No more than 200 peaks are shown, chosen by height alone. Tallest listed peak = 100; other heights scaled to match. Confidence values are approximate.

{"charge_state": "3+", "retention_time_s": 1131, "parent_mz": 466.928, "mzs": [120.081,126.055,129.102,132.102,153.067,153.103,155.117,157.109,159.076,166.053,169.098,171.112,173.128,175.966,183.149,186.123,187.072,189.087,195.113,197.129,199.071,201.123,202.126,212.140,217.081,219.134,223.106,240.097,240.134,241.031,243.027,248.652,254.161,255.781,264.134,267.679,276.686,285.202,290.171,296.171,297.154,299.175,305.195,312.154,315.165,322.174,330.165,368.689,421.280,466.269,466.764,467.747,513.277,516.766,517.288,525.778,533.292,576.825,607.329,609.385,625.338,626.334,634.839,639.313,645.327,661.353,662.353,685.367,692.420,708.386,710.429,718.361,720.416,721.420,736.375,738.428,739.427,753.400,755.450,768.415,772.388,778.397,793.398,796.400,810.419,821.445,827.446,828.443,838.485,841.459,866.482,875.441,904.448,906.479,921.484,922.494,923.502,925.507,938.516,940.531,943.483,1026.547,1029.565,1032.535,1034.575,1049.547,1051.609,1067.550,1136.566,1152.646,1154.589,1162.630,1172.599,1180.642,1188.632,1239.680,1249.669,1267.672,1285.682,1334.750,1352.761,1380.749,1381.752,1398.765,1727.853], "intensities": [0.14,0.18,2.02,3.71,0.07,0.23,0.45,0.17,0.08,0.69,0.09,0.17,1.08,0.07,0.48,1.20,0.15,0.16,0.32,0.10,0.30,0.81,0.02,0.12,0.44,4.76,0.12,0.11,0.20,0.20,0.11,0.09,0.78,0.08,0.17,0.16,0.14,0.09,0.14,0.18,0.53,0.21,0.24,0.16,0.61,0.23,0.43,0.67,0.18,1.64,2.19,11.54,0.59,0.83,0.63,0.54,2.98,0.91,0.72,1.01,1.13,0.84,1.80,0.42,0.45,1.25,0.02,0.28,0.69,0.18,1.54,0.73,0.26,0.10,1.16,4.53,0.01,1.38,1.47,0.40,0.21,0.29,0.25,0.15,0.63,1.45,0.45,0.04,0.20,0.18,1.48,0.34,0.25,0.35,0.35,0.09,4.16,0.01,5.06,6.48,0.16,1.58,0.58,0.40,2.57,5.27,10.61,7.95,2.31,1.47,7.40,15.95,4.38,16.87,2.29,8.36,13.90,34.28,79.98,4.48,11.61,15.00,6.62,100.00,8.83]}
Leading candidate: LPRKGGEQGKESL
How sure: 99%
Other candidates: none
Monoisotopic mass: 1397.7627 Da
Intensity explained: 72%
Bond coverage: 11 of 12
Protein match: Centrosomal protein of 68 kDa (CEP68, Q76N32)
Protein positions: 611-623
Protein's organism: Homo sapiens
Measured neutral mass: 1397.762 Da
Fragment annotation: 132.102 = y1; 219.134 = y2; 533.292 = y5; 661.353 = y6; 1032.535 = y10; 516.766 = y10++; 1188.632 = y11; 1285.682 = y12; 276.686 = b5++; 609.385 = b6; 305.195 = b6++; 738.428 = b7; 866.482 = b8; 923.502 = b9; 1051.609 = b10; 1180.642 = b11; 1267.672 = b12; 201.123 = y2-H2O; 330.165 = y3-H2O; 322.174 = y6-H2O++; 772.388 = y7-H2O; 634.839 = y12-NH3++; 267.679 = b5-H2O++; 720.416 = b7-H2O; 906.479 = b9-NH3; 1034.575 = b10-NH3; 1162.630 = b11-H2O; 1249.669 = b12-H2O; 625.338 = b12-H2O++; 183.149 = a2; 710.429 = a7; 838.485 = a8; 1152.646 = a11; 1239.680 = a12; 1398.765 = precursor; 159.076 = int(GE-CO); 186.123 = int(KG); 187.072 = int(GE); 189.087 = int(ES-CO); 199.071 = int(ES-H2O); 217.081 = int(ES); 254.161 = int(PR); 285.202 = int(RK); 297.154 = int(GKE-H2O); 315.165 = int(GKE); 202.126 = y2-H2O isotope; 662.353 = y6 isotope; 721.420 = b7-H2O isotope; 739.427 = b7 isotope

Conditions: The sample derives from Homo sapiens. Sample details: strain: C1R.B*07:02; material: B-lymphoblastoid cells; genotype: transfected with HLA-B*07:02; treatment: uninfected; extract: HLA class I peptides immunopurified with W6/32 antibody; fraction: pool 7. No protease was added before measurement. Recorded on Q Exactive.